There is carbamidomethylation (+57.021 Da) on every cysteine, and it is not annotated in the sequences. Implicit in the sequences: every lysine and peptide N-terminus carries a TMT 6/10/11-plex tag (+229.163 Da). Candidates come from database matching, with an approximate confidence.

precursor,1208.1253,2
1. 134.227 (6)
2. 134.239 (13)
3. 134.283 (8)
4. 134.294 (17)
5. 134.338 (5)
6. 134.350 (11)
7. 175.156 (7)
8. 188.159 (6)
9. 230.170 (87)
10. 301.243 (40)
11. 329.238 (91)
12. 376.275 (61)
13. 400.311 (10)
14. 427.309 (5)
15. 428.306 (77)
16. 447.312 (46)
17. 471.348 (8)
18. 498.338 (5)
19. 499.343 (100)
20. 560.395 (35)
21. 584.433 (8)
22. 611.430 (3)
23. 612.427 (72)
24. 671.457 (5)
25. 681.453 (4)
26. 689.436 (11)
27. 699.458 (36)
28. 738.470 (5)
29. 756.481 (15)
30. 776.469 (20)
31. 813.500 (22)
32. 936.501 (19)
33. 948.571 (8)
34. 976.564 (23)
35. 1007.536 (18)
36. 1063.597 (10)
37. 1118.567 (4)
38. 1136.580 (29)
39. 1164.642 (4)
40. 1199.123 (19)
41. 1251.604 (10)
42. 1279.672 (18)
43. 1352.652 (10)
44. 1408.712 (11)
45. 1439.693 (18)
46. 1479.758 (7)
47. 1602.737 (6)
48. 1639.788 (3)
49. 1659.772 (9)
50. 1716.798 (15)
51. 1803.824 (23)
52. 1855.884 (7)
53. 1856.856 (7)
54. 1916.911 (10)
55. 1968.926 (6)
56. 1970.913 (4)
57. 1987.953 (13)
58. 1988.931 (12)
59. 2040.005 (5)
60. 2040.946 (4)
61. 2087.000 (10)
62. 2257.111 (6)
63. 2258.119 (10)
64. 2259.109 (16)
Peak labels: 376.275: y1+ +K, 447.312: y2+ +A, 560.395: y3+ +L, 689.436: y4+ +E, 776.469: y5+ +S, 936.501: y6+ +C, 1007.536: y7+ +A, 1136.580: y8+ +E, 1251.604: y9+ +D, 1352.652: y10+ +T, 1439.693: y11+ +S, 1602.737: y12+ +Y, 1659.772: y13+ +G, 1716.798: y14+ +G, 1803.824: y15+ +S, 1916.911: y16+ +L, 1987.953: y17+ +A, 2087.000: y18+ +V, 329.238: b1+ +V, 428.306: b2+ +V, 499.343: b3+ +A, 612.427: b4+ +L, 699.458: b5+ +S, 756.481: b6+ +G, 813.500: b7+ +G, 976.564: b8+ +Y, 1063.597: b9+ +S, 1164.642: b10+ +T, 1279.672: b11+ +D, 1408.712: b12+ +E, 1479.758: b13+ +A, 1639.788: b14+ +C, 1968.926: b17+ +SEL, 1118.567: y8-H2O+, 1970.913: y17-NH3+, 681.453: b5-H2O+, 738.470: b6-H2O+, 301.243: a1+, 400.311: a2+, 471.348: a3+, 584.433: a4+, 948.571: a8+, 1199.123: parent-H2O++, 230.170: tag ion
Best hit: VVALSGGYSTDEACSELAK
Confidence in the match: 0.99
Modifications: only the fixed ones | Monoisotopic mass: 2414.2405 Da | Precursor error: -1.8 ppm | Cleavages seen: 18 of 18 | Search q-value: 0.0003 | From protein: fructose-bisphosphate aldolase (D0Y83_09865, A0A5P6NC38) | Protein's organism: Qipengyuania flava | Observed mass: 2414.236 Da | Stretches of unproven order: none

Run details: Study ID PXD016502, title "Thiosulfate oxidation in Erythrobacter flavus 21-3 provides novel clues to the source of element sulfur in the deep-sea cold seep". Species sampled: Qipengyuania flava. The study asks how the cold-seep bacterium Erythrobacter flavus 21-3, which lacks the Sox complex, oxidises thiosulfate and makes zero-valent sulfur. TMT proteomics compared cells grown in 2216E medium with or without 40 mM thiosulfate, harvested at 18 h and 36 h, in three biological replicates. Candidate genes were then tested with knockout mutants. Conditions of this sample: strain: 21-3; genome: CP032228; material: cells; genotype: wild type; medium: 2216E marine broth in artificial seawater. The digestion used trypsin. Setup: Q Exactive Plus, HCD.